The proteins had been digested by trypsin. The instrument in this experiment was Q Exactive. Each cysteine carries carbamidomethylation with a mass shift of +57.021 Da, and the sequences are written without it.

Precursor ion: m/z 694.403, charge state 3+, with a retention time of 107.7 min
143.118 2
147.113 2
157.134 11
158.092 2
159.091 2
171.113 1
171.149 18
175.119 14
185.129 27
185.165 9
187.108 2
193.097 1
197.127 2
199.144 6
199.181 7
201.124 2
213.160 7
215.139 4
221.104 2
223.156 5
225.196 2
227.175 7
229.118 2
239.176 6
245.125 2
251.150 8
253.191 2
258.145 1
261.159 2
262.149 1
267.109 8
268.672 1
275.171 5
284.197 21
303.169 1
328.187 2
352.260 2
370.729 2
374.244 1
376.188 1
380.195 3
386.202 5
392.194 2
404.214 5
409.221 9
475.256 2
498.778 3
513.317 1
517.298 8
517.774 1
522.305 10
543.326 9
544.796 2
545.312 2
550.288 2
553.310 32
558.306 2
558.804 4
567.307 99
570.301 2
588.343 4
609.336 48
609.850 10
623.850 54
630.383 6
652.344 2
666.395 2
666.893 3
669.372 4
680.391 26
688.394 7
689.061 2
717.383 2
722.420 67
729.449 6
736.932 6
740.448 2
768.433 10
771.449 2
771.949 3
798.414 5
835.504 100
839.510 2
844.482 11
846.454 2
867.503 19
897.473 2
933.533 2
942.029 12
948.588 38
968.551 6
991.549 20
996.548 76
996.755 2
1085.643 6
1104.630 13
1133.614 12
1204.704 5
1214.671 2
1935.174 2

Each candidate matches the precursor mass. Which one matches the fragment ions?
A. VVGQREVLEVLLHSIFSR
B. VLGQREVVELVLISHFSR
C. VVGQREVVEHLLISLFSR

Answer: C
Count the b and y ions that match: 12 for A, 5 for B and 22 for C.

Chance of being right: 0.99
Peaks accounted for: y7 835.504; b10^2+ 567.307; b9 996.548; y6 722.420; b11^2+ 623.850; y5 609.336; y8 948.588; b12^2+ 680.391; b8 867.503; a2 171.149; y1 175.119; b10 1133.614; y16^2+ 942.029; y4 522.305; b7 768.433; y9^2+ 543.326; y3 409.221; internal HL 251.150; internal EH 267.109; internal LL 227.175; internal LL-CO 199.181; p-H2O^3+ 688.394; a9 968.551; b2 199.144; b13^2+ 736.932; y9 1085.643; internal HL-CO 223.156; b6 669.372; b9^2+ 498.778; internal EHL 380.195; internal IS 201.124; y1-NH3 158.092; a8 839.510; y3-NH3 392.194; y2-NH3 245.125; internal EVV 328.187; internal LF 261.159; b6-NH3 652.344; internal EV 229.118; b10-H2O^2+ 558.306; y2 262.149
Likely co-fragmented peptide: LAVLFDVLLEQK, 2+, precursor 694.42. Ions: y1 147.113; b2 185.129; y2 275.171; b3 284.197; y3 404.214; y4 517.298; y5 630.383; y6 729.449; y7 844.482; y8 991.549; y9 1104.630